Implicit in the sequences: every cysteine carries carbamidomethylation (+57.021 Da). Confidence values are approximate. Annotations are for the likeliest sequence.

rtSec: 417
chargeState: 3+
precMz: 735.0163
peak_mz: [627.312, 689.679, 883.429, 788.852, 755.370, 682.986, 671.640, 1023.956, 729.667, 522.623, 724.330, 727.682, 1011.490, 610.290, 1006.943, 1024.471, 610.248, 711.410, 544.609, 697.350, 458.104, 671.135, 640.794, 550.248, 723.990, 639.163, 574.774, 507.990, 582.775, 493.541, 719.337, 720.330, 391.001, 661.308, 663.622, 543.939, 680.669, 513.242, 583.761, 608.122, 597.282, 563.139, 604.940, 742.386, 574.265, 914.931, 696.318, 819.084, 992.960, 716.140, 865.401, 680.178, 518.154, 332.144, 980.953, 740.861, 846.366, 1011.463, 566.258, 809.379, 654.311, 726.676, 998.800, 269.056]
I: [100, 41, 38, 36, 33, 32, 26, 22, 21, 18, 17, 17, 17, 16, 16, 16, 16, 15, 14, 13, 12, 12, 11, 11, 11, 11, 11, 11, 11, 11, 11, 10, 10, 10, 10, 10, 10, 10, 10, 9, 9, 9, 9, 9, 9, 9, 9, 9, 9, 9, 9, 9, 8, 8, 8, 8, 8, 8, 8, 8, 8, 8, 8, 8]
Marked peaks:
627.312: y6
755.370: y7
883.429: y8
1011.490: y9
574.774: y10^2
1023.956: y18^2
724.330: b7
788.852: b14^2
513.242: y5-17
610.290: y6-17
566.258: y10-17^2
914.931: y16-17^2
Ranked matches:
#1 GVSNTQHSIMHQQQPGNSPR [90%]
PTMs: none
Bonds covered: 7 of 19
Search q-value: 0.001
Measured neutral mass: 2202.027 Da
Cleavage: one end was not made by the enzyme
Order not shown by the fragments: G1-V2, S3-H7, S8-M10, P15-R20

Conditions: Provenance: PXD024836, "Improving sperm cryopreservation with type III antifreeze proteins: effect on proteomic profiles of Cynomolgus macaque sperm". Experimental condition: organism: Macaca fascicularis; material: sperm. Cleaved with trypsin. Data acquired on timsTOF Pro.